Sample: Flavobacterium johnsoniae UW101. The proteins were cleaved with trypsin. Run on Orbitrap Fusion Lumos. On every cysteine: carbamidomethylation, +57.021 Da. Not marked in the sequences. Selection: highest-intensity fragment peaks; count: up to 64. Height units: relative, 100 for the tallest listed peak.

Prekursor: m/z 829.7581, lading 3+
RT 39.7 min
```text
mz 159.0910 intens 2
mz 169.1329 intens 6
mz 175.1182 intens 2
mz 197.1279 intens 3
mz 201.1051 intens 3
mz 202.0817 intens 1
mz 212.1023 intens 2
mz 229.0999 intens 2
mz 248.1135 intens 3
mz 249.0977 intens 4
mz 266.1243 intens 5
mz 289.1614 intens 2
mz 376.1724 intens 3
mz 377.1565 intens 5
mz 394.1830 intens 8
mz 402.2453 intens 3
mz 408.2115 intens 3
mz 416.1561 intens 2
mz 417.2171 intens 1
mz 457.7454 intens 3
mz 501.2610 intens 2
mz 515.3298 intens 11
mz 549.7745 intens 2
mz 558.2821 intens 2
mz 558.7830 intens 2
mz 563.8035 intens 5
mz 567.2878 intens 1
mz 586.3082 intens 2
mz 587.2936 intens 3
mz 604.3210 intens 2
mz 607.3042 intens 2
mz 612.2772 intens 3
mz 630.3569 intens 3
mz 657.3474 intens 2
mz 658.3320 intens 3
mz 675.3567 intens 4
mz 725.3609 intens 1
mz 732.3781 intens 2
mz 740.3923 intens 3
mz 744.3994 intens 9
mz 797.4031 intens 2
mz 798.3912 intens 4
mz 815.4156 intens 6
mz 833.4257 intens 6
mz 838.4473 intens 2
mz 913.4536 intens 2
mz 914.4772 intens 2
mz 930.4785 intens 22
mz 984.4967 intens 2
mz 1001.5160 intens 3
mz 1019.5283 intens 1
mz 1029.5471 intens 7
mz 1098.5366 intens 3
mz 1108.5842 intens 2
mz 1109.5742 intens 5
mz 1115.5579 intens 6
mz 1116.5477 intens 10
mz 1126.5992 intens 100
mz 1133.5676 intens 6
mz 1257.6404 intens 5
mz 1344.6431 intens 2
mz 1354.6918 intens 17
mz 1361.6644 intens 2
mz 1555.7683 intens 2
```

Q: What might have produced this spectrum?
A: QHQPLAGTVSNPMPVWNDIINR, probability 99%

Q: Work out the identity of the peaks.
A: y1+ (175.1182), y2+ (289.1614), y3+ (402.2453), y4+ (515.3298), y5+ (630.3569), y6+ (744.3994), y7+ (930.4785), y8+ (1029.5471), y9+ (1126.5992), y9++ (563.8035), y10+ (1257.6404), y11+ (1354.6918), y13+ (1555.7683), b2+ (266.1243), b3+ (394.1830), b5+ (604.3210), b6+ (675.3567), b7+ (732.3781), b8+ (833.4257), b8++ (417.2171), b10+ (1019.5283), b11+ (1133.5676), b11++ (567.2878), b13+ (1361.6644), y7-NH3+ (913.4536), y9-H2O+ (1108.5842), y9-NH3+ (1109.5742), b2-H2O+ (248.1135), b2-NH3+ (249.0977), b3-H2O+ (376.1724), b3-NH3+ (377.1565), b5-H2O+ (586.3082), b5-NH3+ (587.2936), b6-H2O+ (657.3474), b6-NH3+ (658.3320), b8-H2O+ (815.4156), b8-H2O++ (408.2115), b9-H2O+ (914.4772), b9-H2O++ (457.7454), b10-H2O+ (1001.5160), b10-H2O++ (501.2610), b11-H2O+ (1115.5579), b11-NH3+ (1116.5477), b11-H2O++ (558.2821), b12-NH3++ (607.3042), b13-NH3+ (1344.6431), int. PV-CO (169.1329), int. PV (197.1279), int. PM-CO (201.1051), int. SN (202.0817), int. NP (212.1023), int. PM (229.0999), int. WND (416.1561), int. PVWND (612.2772), int. PVWNDI (725.3609), Imm-W (159.0910), b11-H2O++ iso1 (558.7830)

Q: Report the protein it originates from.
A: Candidate dextranase Glycoside hydrolase family 66 (Fjoh_4431, A5FBI2), residues 172 to 193.

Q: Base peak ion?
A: m/z 1126.5992 represents y9+, namely the last 9 residues (PVWNDIINR), charge 1+.